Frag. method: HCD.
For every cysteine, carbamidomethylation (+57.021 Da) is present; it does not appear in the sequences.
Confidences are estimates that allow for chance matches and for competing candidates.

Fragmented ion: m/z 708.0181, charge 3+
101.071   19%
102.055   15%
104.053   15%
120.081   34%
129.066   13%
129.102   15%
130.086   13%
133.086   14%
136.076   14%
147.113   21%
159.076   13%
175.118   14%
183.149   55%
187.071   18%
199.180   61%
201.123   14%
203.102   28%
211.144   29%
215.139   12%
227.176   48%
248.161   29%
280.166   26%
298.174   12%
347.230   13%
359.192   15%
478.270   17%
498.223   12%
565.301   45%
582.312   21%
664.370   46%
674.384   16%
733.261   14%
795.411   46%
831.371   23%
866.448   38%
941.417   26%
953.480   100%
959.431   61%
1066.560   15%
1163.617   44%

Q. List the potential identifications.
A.
  ILTDSN[+0.9840]GEQPLSAMVSMVTK 0.95

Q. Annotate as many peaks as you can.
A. y9 = 953.48; a2 = 199.18; b9 = 959.43; internal PL-CO = 183.15; b2 = 227.18; y7 = 795.41; y6 = 664.37; y5 = 565.30; y11 = 1163.62; y8 = 866.45; internal PL = 211.14; y2 = 248.16; b9-H2O = 941.42; internal PLS-H2O = 280.17; b8 = 831.37; y1 = 147.11; y11++ = 582.31; immonium Q = 101.07; internal GE = 187.07; y4 = 478.27; y10 = 1066.56; immonium E = 102.06; immonium M = 104.05; y1-H2O = 129.10; internal LS = 201.12; y3 = 347.23; y1-NH3 = 130.09; internal SA = 159.08; internal PLS = 298.17; internal LT = 215.14

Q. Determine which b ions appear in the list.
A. b2, b8 and b9.